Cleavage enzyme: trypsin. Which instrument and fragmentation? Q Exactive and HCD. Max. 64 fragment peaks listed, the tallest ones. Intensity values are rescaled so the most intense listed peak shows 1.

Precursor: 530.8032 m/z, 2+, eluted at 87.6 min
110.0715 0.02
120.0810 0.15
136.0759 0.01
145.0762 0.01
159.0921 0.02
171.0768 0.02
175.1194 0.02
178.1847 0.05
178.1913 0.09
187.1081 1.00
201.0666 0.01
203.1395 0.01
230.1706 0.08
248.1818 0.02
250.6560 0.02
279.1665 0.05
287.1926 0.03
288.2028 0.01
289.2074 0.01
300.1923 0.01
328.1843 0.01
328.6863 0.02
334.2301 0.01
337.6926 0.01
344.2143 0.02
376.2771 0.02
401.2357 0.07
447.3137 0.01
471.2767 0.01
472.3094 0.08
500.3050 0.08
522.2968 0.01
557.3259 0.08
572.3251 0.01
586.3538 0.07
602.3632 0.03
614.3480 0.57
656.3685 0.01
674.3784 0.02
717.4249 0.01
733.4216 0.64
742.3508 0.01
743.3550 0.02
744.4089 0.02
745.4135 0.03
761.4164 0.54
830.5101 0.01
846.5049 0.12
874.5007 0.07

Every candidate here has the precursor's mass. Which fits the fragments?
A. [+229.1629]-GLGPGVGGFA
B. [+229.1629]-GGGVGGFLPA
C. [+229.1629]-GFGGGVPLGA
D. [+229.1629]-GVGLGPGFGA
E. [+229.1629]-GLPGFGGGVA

Option B, [+229.1629]-GGGVGGFLPA. In terms of matched b and y ions, the counts are 1 for A, 10 for B, 1 for C, 1 for D and 1 for E.

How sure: confident, 99%
Peak assignments: immonium F 120.0810 | y2 187.1081 | cleaved tag 230.1706 | b1 287.1926 | y3 300.1923 | b2 344.2143 | b3 401.2357 | a4 472.3094 | b4 500.3050 | parent-NH3(2+) 522.2968 | b5 557.3259 | a6 586.3538 | b6 614.3480 | a7 733.4216 | b7 761.4164 | a8 846.5049 | b8 874.5007